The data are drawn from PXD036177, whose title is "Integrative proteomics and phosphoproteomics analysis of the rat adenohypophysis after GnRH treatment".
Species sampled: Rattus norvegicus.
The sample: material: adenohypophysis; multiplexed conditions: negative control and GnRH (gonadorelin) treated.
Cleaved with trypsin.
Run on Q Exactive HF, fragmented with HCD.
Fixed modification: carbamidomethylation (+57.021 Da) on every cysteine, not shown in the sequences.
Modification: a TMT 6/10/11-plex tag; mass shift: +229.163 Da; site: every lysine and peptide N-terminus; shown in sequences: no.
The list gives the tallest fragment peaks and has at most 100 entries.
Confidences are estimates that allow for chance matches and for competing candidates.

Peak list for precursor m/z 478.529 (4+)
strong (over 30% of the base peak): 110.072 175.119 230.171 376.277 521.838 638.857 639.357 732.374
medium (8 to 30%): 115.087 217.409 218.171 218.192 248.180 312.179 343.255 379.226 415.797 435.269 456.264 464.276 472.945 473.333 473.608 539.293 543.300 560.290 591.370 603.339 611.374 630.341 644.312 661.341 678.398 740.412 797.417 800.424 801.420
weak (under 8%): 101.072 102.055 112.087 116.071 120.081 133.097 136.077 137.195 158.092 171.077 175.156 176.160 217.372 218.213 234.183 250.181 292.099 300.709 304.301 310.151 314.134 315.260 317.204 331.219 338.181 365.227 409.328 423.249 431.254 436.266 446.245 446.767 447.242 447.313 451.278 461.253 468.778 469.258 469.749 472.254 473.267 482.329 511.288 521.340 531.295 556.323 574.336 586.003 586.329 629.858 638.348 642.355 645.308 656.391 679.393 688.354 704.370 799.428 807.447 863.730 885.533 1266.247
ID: SQDTAHPDKPK
How sure: 99%
Alternative assignments: none close
Mods: only the fixed ones; Chemical formula: C75[13C]12H142N19[15N]3O25; Bond coverage: 8 of 10; Measured neutral mass: 1910.087 Da; Order not fixed by the main ion series: Q2-D3, P7-D8
Assignments: 376.277: y1, 473.333: y2, 415.797: y3²⁺, 521.838: y5²⁺, 451.278: y8³⁺, 317.204: b1, 560.290: b3, 661.341: b4, 732.374: b5, 644.312: b4-NH3, 310.151: internal TAH, 101.072: Q immonium, 110.072: H immonium, 230.171: cleaved tag